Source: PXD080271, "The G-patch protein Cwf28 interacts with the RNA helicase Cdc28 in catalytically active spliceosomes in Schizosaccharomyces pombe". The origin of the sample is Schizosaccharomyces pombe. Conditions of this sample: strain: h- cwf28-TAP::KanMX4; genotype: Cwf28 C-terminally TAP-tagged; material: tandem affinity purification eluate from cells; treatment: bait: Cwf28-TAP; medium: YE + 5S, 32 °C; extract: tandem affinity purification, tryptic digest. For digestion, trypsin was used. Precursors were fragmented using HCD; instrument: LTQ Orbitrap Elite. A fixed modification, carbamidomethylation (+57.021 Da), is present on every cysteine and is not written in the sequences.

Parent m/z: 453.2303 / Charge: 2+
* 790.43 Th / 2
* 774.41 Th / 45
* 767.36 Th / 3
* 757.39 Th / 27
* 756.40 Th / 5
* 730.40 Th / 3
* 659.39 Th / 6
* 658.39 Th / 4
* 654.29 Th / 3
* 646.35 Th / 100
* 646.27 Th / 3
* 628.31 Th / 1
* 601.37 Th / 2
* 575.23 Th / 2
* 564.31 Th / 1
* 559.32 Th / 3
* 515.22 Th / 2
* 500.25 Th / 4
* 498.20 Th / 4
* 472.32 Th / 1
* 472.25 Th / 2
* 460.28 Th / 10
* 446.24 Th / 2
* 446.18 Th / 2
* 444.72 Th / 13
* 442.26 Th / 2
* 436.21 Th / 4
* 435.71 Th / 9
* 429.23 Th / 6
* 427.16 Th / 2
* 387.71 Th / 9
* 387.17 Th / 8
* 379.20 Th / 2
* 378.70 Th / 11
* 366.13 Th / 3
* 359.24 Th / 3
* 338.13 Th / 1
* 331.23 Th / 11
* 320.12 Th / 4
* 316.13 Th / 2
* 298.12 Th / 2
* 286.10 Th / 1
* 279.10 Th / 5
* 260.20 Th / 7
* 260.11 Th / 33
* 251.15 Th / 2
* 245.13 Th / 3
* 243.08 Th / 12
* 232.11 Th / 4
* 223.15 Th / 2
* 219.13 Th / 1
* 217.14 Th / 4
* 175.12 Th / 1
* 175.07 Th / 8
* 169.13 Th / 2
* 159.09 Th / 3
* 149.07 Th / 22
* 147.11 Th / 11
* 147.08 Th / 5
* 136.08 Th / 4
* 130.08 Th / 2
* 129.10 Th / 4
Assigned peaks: 147.11 y1; 260.20 y2; 331.23 y3; 460.28 y4; 646.35 y5; 774.41 y6; 387.71 y6++; 260.11 b2; 446.18 b3; 575.23 b4; 129.10 y1-H2O; 130.08 y1-NH3; 442.26 y4-H2O; 756.40 y6-H2O; 757.39 y6-NH3; 378.70 y6-H2O++; 379.20 y6-NH3++; 243.08 b2-NH3; 232.11 a2; 444.72 precursor-NH3++; 298.12 int. WE-H2O; 316.13 int. WE; 387.17 int. WEA; 500.25 int. WEAL; 515.22 int. QWEA; 159.09 imm W
Possible sequences:
* MQWEALK (prob. 0.99)
Mods: none | Molecular formula: C41H64N10O11S | Calculated mass: 904.4477 Da | Precursor mass error: -1.8 ppm | Protein match: Pre-mRNA-splicing factor cwf22 (cwf22, Q9P6R9) | Location: 118-124 | Species: Schizosaccharomyces pombe | Observed mass: 904.446 Da